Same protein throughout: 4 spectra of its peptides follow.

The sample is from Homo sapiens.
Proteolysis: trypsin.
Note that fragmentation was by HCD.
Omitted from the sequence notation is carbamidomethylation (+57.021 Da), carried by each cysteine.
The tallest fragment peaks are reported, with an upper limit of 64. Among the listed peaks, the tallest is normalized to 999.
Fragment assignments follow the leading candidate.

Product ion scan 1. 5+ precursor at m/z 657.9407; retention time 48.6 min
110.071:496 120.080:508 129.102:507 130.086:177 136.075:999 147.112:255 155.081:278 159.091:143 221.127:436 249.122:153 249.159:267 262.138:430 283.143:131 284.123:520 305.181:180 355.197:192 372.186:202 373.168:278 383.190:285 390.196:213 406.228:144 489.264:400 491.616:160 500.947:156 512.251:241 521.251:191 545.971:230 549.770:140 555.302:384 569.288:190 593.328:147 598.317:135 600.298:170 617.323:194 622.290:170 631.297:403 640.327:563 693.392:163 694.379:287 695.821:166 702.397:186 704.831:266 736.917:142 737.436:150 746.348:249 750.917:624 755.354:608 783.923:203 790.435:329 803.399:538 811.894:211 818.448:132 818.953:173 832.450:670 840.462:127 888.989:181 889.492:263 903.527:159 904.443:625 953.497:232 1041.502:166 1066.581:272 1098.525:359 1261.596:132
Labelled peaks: y1 = 147.11, y2 = 262.14, y3 = 390.20, y4 = 489.26, y5 = 617.32, y6 = 803.40, y7 = 904.44, y8 = 1041.50, y8^2+ = 521.25, y9 = 1098.53, y9^2+ = 549.77, y10 = 1261.60, y10^2+ = 631.30, y11^2+ = 704.83, y12^2+ = 755.35, y13^2+ = 811.89, b2 = 155.08, b3 = 284.12, b4 = 383.19, b6 = 598.32, b13^2+ = 694.38, b14^2+ = 750.92, b14^3+ = 500.95, b15^2+ = 832.45, b15^3+ = 555.30, b16^2+ = 888.99, y1-H2O = 129.10, y1-NH3 = 130.09, y3-H2O = 372.19, y3-NH3 = 373.17, y5-NH3 = 600.30, y8-H2O^2+ = 512.25, y10-H2O^2+ = 622.29, y11-H2O^2+ = 695.82, y12-H2O^2+ = 746.35, b7-H2O = 693.39, a4 = 355.20, int(TF-CO) = 221.13, int(TF) = 249.12, Imm-H = 110.07, Imm-F = 120.08, Imm-Y = 136.08, Imm-W = 159.09, b16^2+ iso1 = 889.49
Best candidate: PGEVSKLGKRMGFLYLTFYGHTWQVQDK [almost certain, 99%]

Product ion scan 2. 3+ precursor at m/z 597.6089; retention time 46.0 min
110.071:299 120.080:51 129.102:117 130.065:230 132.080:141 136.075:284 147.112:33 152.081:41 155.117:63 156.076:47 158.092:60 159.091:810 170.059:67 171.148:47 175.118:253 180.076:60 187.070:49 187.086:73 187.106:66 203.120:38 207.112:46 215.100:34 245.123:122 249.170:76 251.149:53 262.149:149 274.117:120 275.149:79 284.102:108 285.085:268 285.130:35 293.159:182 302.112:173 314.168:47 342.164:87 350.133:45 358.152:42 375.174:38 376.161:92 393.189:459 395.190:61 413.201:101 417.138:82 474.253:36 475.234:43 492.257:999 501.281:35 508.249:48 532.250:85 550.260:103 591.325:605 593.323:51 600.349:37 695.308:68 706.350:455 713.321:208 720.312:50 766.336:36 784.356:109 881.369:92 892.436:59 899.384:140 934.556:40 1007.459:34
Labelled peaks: y1 = 175.12, y2 = 262.15, y3 = 393.19, y4 = 492.26, y5 = 591.33, y6 = 706.35, y7 = 892.44, y8 = 1007.46, b1 = 180.08, b2 = 293.16, b5 = 550.26, b6 = 713.32, b7 = 784.36, b8 = 899.38, y1-NH3 = 158.09, y2-NH3 = 245.12, y3-NH3 = 376.16, y4-NH3 = 475.23, b2-H2O = 275.15, b5-H2O = 532.25, b6-H2O = 695.31, b8-H2O = 881.37, a1 = 152.08, int(EG) = 187.07, int(DV-CO) = 187.11, int(DV) = 215.10, int(DW-CO) = 274.12, int(DW) = 302.11, int(DVV) = 314.17, int(YAD) = 350.13, int(DWD) = 417.14, Imm-H = 110.07, Imm-Y = 136.08, Imm-W = 159.09
Best candidate: [Acetyl]-HLEGAYADWDVVMSR [almost certain, 99%]

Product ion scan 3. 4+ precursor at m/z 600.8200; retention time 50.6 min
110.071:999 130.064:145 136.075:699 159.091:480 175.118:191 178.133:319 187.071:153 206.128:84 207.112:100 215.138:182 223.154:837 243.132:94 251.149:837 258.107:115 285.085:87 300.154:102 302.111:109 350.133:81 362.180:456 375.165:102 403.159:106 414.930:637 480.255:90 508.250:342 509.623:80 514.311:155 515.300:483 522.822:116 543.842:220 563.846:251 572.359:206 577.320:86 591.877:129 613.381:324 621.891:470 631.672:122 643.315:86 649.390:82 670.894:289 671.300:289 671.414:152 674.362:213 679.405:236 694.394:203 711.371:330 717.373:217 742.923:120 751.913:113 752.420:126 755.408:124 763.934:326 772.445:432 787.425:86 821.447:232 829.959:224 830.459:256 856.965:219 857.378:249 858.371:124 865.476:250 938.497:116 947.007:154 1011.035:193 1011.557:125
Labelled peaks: y1 = 175.12, y8^2+ = 522.82, y9^2+ = 572.36, y10^2+ = 621.89, y10^3+ = 414.93, y11^2+ = 679.41, y12^2+ = 772.45, y12^3+ = 515.30, y13^2+ = 829.96, y14^2+ = 865.48, y14^3+ = 577.32, y15^2+ = 947.01, y15^3+ = 631.67, y17^2+ = 1011.04, y17^3+ = 674.36, y18^3+ = 717.37, b2 = 251.15, b5 = 508.25, b8 = 857.38, y8-NH3^2+ = 514.31, y9-NH3^2+ = 563.85, y10-NH3^2+ = 613.38, y11-NH3^2+ = 670.89, y12-NH3^2+ = 763.93, y13-NH3^2+ = 821.45, y14-NH3^2+ = 856.97, y15-NH3^2+ = 938.50, b3-H2O = 362.18, a2 = 223.15, a5 = 480.26, int(EG) = 187.07, int(LE-CO) = 215.14, int(LE) = 243.13, int(EGA) = 258.11, int(LEG) = 300.15, int(DW) = 302.11, int(YAD) = 350.13, Imm-H = 110.07, Imm-Y = 136.08, Imm-W = 159.09, y13^2+ iso1 = 830.46
Best candidate: HLEGAYADWDVVMSRLRILR [almost certain, 99%]

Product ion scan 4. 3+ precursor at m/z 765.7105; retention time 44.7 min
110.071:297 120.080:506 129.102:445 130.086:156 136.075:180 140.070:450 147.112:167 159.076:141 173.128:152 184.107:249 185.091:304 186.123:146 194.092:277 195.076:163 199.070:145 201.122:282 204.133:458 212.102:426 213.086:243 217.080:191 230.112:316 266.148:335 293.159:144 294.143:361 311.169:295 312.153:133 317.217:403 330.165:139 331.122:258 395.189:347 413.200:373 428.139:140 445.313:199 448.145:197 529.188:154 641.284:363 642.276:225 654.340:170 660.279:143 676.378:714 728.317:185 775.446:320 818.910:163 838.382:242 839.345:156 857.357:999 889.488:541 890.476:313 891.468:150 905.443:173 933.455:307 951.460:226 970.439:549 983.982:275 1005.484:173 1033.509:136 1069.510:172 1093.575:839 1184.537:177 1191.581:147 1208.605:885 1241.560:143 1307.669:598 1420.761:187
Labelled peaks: y1 = 147.11, y5 = 676.38, y6 = 775.45, y7 = 889.49, y9 = 1093.58, y10 = 1208.61, y11 = 1307.67, y11^2+ = 654.34, y12 = 1420.76, y14^2+ = 818.91, y17^2+ = 933.46, y18^2+ = 983.98, y19^2+ = 1033.51, b2 = 230.11, y1-H2O = 129.10, y1-NH3 = 130.09, y10-NH3 = 1191.58, b2-H2O = 212.10, b2-NH3 = 213.09, b3-H2O = 311.17, b3-NH3 = 312.15, b4-NH3 = 413.20, b7-H2O = 641.28, b7-NH3 = 642.28, b8-H2O = 728.32, b9-H2O = 857.36, b10-H2O = 970.44, b11-H2O = 1069.51, b12-H2O = 1184.54, b13-H2O = 1241.56, int(TG) = 159.08, int(TV-CO) = 173.13, int(SE-H2O) = 199.07, int(TV) = 201.12, int(SE) = 217.08, int(SEI) = 330.17, int(TGGD) = 331.12, Imm-F = 120.08
Best candidate: QTVTGGDSEIVDGFNVCQKLK [almost certain, 99%]

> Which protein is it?
Gamma-butyrobetaine dioxygenase (BBOX1, O75936).

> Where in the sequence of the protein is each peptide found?
PGEVSKLGKRMGFLYLTFYGHTWQVQDK (159-186), QTVTGGDSEIVDGFNVCQKLK (222-242), HLEGAYADWDVVMSR (361-375), HLEGAYADWDVVMSRLRILR (361-380).

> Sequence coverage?
The sequence coverage is 69 of 387 residues, equal to 18%.